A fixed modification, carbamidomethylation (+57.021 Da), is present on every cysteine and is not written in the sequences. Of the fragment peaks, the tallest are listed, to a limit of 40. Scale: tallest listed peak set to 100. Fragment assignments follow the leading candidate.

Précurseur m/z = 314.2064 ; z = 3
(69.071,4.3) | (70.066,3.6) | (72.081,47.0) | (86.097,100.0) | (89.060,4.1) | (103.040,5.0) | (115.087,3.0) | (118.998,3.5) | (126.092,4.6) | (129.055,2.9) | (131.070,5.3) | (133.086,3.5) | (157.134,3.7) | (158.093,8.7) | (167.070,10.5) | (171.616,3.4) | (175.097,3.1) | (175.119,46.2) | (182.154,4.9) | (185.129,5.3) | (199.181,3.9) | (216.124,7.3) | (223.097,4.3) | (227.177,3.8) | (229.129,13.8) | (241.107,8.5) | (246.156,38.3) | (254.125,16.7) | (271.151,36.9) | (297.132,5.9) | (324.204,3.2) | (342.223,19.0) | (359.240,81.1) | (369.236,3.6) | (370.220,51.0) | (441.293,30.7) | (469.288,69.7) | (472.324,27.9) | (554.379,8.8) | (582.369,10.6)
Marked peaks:
mz,ion
175.119,y1 +R
246.156,y2 +A
359.240,y3 +L
472.324,y4 +I
271.151,b2 +NR
370.220,b3 +V
469.288,b4 +V
582.369,b5 +I
158.093,y1-NH3
229.129,y2-NH3
254.125,b2-NH3
342.223,a3
441.293,a4
554.379,a5
157.134,internal LA-CO
185.129,internal LA
199.181,internal IL-CO
227.177,internal IL
72.081,imm V
86.097,imm L/I
Peptide: NRVVILAR
Estimated confidence: near certain, 99%
Modifications: none
Molecular formula: C41H77N15O10
Theoretical neutral mass: 939.5978 Da
Mass error: -0.4 ppm
Explained intensity: 87%
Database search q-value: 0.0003
Protein match: Large ribosomal subunit protein eL32 (RPL32, P38061)
Location: 104-111
Organism: Saccharomyces cerevisiae
Precursor neutral mass: 939.597 Da
Order not shown by the fragments: N1-R2

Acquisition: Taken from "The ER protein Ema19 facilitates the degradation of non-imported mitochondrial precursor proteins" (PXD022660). Species listed for the study: Chlamydomonas reinhardtii and Saccharomyces cerevisiae. Conditions of this sample: material: cell lysate; medium: full medium with 2% glucose; extract: GFP-Trap co-immunoprecipitation, on-bead tryptic digest. The digestion used trypsin. Instrument: Q Exactive HF. Where isotope peaks gave a fragment's charge, it was converted to its singly charged m/z.